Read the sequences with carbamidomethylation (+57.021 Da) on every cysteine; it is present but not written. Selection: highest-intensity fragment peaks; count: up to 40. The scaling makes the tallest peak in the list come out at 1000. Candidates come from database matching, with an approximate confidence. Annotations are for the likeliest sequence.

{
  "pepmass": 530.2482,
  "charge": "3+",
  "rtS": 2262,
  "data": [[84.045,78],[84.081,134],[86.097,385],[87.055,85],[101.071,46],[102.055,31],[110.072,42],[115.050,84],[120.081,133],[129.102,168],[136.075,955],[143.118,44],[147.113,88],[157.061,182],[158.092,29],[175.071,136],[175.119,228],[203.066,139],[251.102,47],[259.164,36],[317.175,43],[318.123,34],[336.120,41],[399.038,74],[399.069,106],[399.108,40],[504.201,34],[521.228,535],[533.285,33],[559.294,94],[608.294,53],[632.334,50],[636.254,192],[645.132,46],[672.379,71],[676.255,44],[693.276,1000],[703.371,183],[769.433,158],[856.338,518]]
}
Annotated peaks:
ion	m/z
y(1) +R	175.119
y(5)	559.294
y(6) +L	672.379
y(7) +P	769.433
y(1)-NH3	158.092
Q-NH3 immonium	84.045
L/I immonium	86.097
N immonium	87.055
Q immonium	101.071
Candidate peptides:
- SGGGMMGGNAPLAQGQR | 90%
Modifications: none; Formula: C62H105N23O22S2; Monoisotopic mass: 1587.7246 Da; Intensity explained: 18%; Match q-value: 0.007; Measured neutral mass: 1587.723 Da; Order not shown by the fragments: S1-A10, A13-Q16
Probable second peptide in the scan: SDYGDWCR, 2+, precursor 529.70. Ions: b(2) 203.066, y(3) 521.228, y(4) 636.254, y(5) 693.276, y(6) 856.338

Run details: This sample is of Schistosoma mansoni origin. The sample: material: esophageal fragment of adult worm; time: adult, 45 days after mouse infection. Proteins were digested with trypsin. Tandem mass spectra were obtained on Q Exactive HF.